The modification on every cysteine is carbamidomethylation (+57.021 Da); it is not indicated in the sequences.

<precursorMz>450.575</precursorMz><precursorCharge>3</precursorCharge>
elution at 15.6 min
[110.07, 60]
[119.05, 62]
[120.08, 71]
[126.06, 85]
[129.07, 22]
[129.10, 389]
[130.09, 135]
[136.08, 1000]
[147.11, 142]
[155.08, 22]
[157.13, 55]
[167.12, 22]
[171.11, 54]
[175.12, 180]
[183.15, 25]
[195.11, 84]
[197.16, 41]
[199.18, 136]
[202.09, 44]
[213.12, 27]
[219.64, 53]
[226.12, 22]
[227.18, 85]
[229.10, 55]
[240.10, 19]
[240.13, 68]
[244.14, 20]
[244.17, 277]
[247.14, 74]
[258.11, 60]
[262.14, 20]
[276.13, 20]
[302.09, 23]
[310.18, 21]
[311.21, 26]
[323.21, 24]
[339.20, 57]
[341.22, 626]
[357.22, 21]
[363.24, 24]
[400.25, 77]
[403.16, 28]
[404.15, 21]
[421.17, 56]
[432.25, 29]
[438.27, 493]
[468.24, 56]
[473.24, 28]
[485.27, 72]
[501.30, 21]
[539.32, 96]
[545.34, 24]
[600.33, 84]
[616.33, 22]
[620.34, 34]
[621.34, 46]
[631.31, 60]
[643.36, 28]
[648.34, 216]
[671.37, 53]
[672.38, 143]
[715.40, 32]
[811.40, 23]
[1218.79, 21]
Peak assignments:
147.11 → y1 +K
244.17 → y2 +P
341.22 → y3 +P
171.11 → y3++
438.27 → y4 +P
219.64 → y4++
539.32 → y5 +T
357.22 → b3 +KVE
485.27 → b4 +Q
648.34 → b5 +Y
811.40 → b6 +Y
129.10 → y1-H2O
130.09 → y1-NH3
323.21 → y3-H2O
339.20 → b3-H2O
468.24 → b4-NH3
631.31 → b5-NH3
620.34 → a5
167.12 → PP-CO internal
195.11 → PP internal
240.10 → EQ-H2O internal
258.11 → EQ internal
403.16 → EQY-H2O internal
421.17 → EQY internal
136.08 → imm(Y)
Possible peptides: {"KVEQYYTPPPK": "99%"}
Monoisotopic mass: 1348.7027 Da | Backbone bonds with an ion: 8 of 10 | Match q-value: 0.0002 | Precursor neutral mass: 1348.703 Da

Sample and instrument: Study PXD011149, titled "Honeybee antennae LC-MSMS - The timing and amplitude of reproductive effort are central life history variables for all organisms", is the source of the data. Derived from Apis mellifera. Protease: trypsin. The instrument used was Q Exactive.